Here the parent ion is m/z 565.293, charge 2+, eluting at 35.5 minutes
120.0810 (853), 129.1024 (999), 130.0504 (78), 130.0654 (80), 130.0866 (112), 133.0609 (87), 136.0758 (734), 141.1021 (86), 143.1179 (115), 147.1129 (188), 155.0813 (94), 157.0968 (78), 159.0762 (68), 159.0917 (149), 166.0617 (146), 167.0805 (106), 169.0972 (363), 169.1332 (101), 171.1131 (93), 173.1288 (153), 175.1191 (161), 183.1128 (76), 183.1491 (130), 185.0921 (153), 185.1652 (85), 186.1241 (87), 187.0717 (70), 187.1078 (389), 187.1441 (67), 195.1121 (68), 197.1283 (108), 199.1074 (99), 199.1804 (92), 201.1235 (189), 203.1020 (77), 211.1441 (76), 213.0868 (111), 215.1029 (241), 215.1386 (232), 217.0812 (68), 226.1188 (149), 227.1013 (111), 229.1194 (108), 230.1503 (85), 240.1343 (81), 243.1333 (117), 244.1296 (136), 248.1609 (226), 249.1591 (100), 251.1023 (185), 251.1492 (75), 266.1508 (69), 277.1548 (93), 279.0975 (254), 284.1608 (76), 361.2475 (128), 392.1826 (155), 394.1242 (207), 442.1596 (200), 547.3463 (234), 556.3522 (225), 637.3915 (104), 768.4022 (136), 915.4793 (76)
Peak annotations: 129.1024 [y1-H2O]; 136.0758 [immonium Y]; 187.1078 [a2]; 215.1029 [b2]; 248.1609 [y2]; 394.1242 [internal DYD]; 442.1596 [internal YDY]; 147.1129 [y1]; 392.1826 [internal DYL]; 361.2475 [y3]; 130.0866 [y1-NH3]; 637.3915 [y5]; 230.1503 [y2-H2O]; 915.4793 [y7]
Peptide candidates:
1. VDYDYLITK, 80%

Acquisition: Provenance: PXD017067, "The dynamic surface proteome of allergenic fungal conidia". The sample: organism: Alternaria alternata; material: resting conidia. Cleaved with trypsin. MS instrument: Q Exactive.